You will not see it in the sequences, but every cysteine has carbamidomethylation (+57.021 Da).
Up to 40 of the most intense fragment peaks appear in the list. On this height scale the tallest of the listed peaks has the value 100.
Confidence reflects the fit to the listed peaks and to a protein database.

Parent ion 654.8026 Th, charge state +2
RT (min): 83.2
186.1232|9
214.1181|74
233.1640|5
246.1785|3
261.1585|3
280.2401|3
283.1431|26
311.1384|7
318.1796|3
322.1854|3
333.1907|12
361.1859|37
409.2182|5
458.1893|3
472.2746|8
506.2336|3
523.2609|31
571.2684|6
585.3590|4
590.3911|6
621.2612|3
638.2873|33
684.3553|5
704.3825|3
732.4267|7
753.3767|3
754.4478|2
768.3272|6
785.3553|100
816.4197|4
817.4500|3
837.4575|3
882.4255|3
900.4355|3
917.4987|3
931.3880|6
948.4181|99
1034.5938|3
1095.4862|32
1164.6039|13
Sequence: [Carbamyl]-GLFYFDNSFR
P(correct): 99%
Modifications: carbamylation on the N-terminus
Theoretical neutral mass: 1307.5935 Da
Cleavages seen: 7 of 9
Observed mass: 1307.591 Da
Annotation: 322.1854 [y2]; 409.2182 [y3]; 523.2609 [y4]; 638.2873 [y5]; 785.3553 [y6]; 948.4181 [y7]; 1095.4862 [y8]; 214.1181 [b2]; 361.1859 [b3]; 621.2612 [y5-NH3]; 931.3880 [y7-NH3]; 506.2336 [b4-H2O]; 768.3272 [b6-H2O]; 186.1232 [a2]; 333.1907 [a3]; 233.1640 [internal LF-CO]; 261.1585 [internal LF]; 283.1431 [internal FY-CO]; 311.1384 [internal FY]

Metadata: In terms of species, the sample is from Homo sapiens. Experimental condition: strain: BT-474; material: cultured breast cancer cells; extract: full proteome, hydrophilic strong anion exchange fractionation; fraction: 19. Digestion of the proteins employed trypsin. Peptide fragmentation: HCD.